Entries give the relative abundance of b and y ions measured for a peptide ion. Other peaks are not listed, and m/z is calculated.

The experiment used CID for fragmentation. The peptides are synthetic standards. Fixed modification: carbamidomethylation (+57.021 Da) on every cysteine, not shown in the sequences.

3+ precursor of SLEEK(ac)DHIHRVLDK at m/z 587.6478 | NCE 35
201.123	6.0 <b2>
330.166	1.0 <b3>
375.224	1.0 <y3>
384.230	2.0 <y6(2+)>
440.772	3.0 <y7(2+)>
441.204	2.0 <b7(2+)>
459.209	1.0 <b4>
509.301	22.0 <y8(2+)>
566.815	6.0 <y9(2+)>
630.393	1.0 <y5>
644.326	3.0 <b10(2+)>
651.867	9.0 <y10(2+)>
693.860	2.0 <b11(2+)>
716.389	24.0 <y11(2+)>
744.341	3.0 <b6>
750.402	3.0 <b12(2+)>
767.452	2.0 <y6>
780.910	100.0 <y12(2+)>
807.915	17.0 <b13(2+)>
837.452	2.0 <y13(2+)>

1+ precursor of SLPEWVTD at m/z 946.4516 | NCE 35
520.240	3.0 <y4>
613.298	13.0 <b5>
712.366	46.0 <b6>
746.336	100.0 <y6>
813.414	17.0 <b7>
859.420	3.0 <y7>

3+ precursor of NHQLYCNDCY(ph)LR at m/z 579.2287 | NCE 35
175.119	6.0 <y1>
247.130	1.0 <b4(2+)>
252.109	8.0 <b2>
266.120	1.0 <y3(2+)>
288.203	15.0 <y2>
328.661	14.0 <b5(2+)>
346.135	22.0 <y4(2+)>
380.168	5.0 <b3>
403.649	25.0 <y5(2+)>
408.677	41.0 <b6(2+)>
460.670	41.0 <y6(2+)>
465.698	25.0 <b7(2+)>
493.252	69.0 <b4>
523.211	90.0 <b8(2+)>
531.233	58.0 <y3>
540.686	100.0 <y7(2+)>
603.227	14.0 <b9(2+)>
622.217	46.0 <y8(2+)>
656.315	80.0 <b5>
678.759	5.0 <y9(2+)>
691.263	70.0 <y4>
724.742	13.0 <b10(2+)>
742.789	6.0 <y10(2+)>
781.284	14.0 <b11(2+)>
806.290	33.0 <y5>
811.318	4.0 <y11(2+)>
816.346	38.0 <b6>
920.333	28.0 <y6>
930.389	16.0 <b7>
1045.416	9.0 <b8>
1080.364	3.0 <y7>

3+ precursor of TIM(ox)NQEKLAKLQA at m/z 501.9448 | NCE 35
215.139	7.0 <b2>
386.258	2.0 <y7(2+)>
431.210	2.0 <b7(2+)>
459.293	2.0 <y4>
487.752	1.0 <b8(2+)>
530.330	4.0 <y5>
571.830	12.0 <y10(2+)>
643.414	5.0 <y6>
645.348	100.0 <y11(2+)>
701.890	6.0 <y12(2+)>
707.890	3.0 <b12(2+)>
733.319	1.0 <b6>

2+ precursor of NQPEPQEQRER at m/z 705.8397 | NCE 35
243.109	8.0 <b2>
304.162	3.0 <y2>
340.162	1.0 <b3>
460.263	1.0 <y3>
469.204	4.0 <b4>
471.741	100.0 <y7(2+)>
536.263	2.0 <y8(2+)>
554.263	4.0 <b9(2+)>
566.257	2.0 <b5>
584.789	71.0 <y9(2+)>
588.321	22.0 <y4>
618.784	2.0 <b10(2+)>
648.818	7.0 <y10(2+)>
717.364	2.0 <y5>
823.358	5.0 <b7>
845.422	1.0 <y6>
942.475	28.0 <y7>
951.417	1.0 <b8>
1071.518	1.0 <y8>
1107.518	3.0 <b9>
1168.571	12.0 <y9>
1236.560	18.0 <b10>

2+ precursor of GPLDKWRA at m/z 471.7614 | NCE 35
155.081	21.0 <b2>
246.156	14.0 <y2>
268.166	17.0 <b3>
280.669	3.0 <y4(2+)>
338.182	6.0 <y5(2+)>
383.193	58.0 <b4>
394.724	22.0 <y6(2+)>
427.238	69.0 <b7(2+)>
432.235	78.0 <y3>
443.251	63.0 <y7(2+)>
511.287	9.0 <b5>
560.330	92.0 <y4>
675.357	100.0 <y5>
697.367	6.0 <b6>
788.441	34.0 <y6>

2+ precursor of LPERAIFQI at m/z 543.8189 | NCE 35
211.144	3.0 <b2>
260.160	13.0 <y2>
284.166	1.0 <b5(2+)>
340.187	3.0 <b3>
407.229	28.0 <y3>
414.242	9.0 <b7(2+)>
438.751	1.0 <y7(2+)>
478.272	100.0 <b8(2+)>
487.277	68.0 <y8(2+)>
496.288	7.0 <b4>
520.313	19.0 <y4>
567.325	9.0 <b5>
591.350	2.0 <y5>
680.409	73.0 <b6>
747.451	3.0 <y6>
827.477	48.0 <b7>
876.494	6.0 <y7>
955.536	17.0 <b8>
973.547	6.0 <y8>